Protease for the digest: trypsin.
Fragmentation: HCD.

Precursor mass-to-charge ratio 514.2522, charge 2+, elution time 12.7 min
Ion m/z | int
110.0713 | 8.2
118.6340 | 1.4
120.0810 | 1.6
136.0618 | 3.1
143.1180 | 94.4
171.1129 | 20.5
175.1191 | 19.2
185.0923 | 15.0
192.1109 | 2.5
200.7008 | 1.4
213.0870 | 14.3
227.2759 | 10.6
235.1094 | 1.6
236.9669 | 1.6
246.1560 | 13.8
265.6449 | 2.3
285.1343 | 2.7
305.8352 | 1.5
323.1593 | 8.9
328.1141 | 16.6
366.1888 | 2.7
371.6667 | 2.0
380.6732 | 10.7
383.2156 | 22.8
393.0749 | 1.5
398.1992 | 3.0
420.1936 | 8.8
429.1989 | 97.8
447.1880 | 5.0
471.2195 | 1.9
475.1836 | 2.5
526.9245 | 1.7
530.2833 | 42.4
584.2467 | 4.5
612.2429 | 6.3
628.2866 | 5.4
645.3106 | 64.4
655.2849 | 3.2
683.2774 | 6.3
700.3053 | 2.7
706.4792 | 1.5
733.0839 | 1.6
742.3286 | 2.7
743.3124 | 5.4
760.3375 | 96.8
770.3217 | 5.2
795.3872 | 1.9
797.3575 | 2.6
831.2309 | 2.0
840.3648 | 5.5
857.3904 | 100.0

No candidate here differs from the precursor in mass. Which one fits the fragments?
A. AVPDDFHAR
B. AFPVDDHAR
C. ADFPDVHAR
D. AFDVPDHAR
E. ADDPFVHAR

AVPDDFHAR (A).

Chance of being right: 99%
Annotation:
imm H: 110.0713
imm F: 120.0810
a2: 143.1180
b2: 171.1129
y1: 175.1191
PD-28 internal: 185.0923
PD internal: 213.0870
y2: 246.1560
y4^2: 265.6449
FH internal: 285.1343
y5^2: 323.1593
PDD internal: 328.1141
y3-17: 366.1888
y6-18^2: 371.6667
y6^2: 380.6732
y3: 383.2156
y7-18^2: 420.1936
y7^2: 429.1989
PDDF internal: 475.1836
y4: 530.2833
PDDFH internal: 612.2429
y5-17: 628.2866
y5: 645.3106
PDDFHA internal: 683.2774
y6-18: 742.3286
y6-17: 743.3124
y6: 760.3375
y7-17: 840.3648
y7: 857.3904